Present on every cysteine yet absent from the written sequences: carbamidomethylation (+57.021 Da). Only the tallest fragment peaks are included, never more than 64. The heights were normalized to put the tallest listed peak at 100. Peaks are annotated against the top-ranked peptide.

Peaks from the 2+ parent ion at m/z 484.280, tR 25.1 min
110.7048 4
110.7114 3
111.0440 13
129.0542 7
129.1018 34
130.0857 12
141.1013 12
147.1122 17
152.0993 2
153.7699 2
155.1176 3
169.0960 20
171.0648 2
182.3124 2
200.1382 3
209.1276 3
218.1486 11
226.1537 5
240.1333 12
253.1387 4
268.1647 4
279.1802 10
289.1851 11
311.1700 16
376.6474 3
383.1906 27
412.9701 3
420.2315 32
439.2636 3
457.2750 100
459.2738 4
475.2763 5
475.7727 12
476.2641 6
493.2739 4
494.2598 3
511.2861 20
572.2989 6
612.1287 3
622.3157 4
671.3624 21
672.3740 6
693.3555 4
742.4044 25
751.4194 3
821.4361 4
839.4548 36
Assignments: y1 147.1122, y2 218.1486, y3 289.1851, y5 457.2750, y6 572.2989, y7 671.3624, y8 742.4044, y9 839.4548, y9²⁺ 420.2315, b2 226.1537, b5 511.2861, b9 821.4361, y1-H2O 129.1018, y1-NH3 130.0857, y2-H2O 200.1382, b2-NH3 209.1276, b3-H2O 279.1802, b5-H2O 493.2739, b5-NH3 494.2598, precursor-H2O²⁺ 475.2763, precursor-NH3²⁺ 475.7727, int PA-CO 141.1013, int PA 169.0960, int PAA 240.1333, int PAV 268.1647, int PAAA 311.1700, int PAVD 383.1906
Top hit: KPAVDPAAAK
Probability: 99%
Mods: none | Molecular formula: C43H74N12O13 | Precursor neutral mass: 966.545 Da

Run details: The biological source of the sample is Homo sapiens. The fragments were produced by HCD.